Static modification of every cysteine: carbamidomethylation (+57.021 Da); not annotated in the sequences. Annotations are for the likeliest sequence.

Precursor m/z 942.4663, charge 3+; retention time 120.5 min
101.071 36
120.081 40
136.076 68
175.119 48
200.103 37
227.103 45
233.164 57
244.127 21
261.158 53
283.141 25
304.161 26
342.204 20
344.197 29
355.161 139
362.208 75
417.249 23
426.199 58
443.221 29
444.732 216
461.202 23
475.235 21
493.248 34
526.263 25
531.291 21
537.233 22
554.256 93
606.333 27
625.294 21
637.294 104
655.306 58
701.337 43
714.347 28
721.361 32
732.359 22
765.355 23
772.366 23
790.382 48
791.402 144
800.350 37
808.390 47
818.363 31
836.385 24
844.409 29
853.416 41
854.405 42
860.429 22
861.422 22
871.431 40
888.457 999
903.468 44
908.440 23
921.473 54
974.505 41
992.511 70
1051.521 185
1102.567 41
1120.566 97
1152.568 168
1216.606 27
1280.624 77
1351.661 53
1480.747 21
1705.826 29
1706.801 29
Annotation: 101.07 = imm(Q) | 120.08 = imm(F) | 136.08 = imm(Y) | 175.12 = y1 | 200.10 = int AQ | 227.10 = int PE | 233.16 = a2 | 261.16 = b2 | 304.16 = y2 | 344.20 = b3-H2O | 355.16 = int QPE | 362.21 = b3 | 417.25 = y3 | 426.20 = int AQPE | 444.73 = y7²⁺ | 461.20 = int TMLD | 475.24 = b4-H2O | 493.25 = b4 | 526.26 = y8²⁺ | 531.29 = y4 | 554.26 = int PEQAQ | 606.33 = b5 | 655.31 = int PEQAQT | 714.35 = int PPYNIE | 721.36 = b6 | 790.38 = b7-H2O | 791.40 = y6 | 808.39 = b7 | 844.41 = y14-H2O²⁺ | 853.42 = y14²⁺ | 871.43 = y7-NH3 | 888.46 = y7 | 903.47 = b8-H2O | 908.44 = y15-H2O²⁺ | 921.47 = b8 | 974.51 = b9-H2O | 992.51 = b9 | 1051.52 = y8 | 1102.57 = b10-H2O | 1120.57 = b10 | 1152.57 = y9 | 1280.62 = y10 | 1351.66 = y11 | 1705.83 = y14
First choice: LFTMLDSLAQPEQAQTYPPYNIER
Probability: 99%
Other contenders: none
Mods: none
Calculated mass: 2824.3742 Da
Explained intensity: 85%

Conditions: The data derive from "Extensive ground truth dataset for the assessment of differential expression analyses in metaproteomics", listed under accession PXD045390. Proteins were proteolysed with trypsin. Acquisition: HCD on Orbitrap Exploris 480.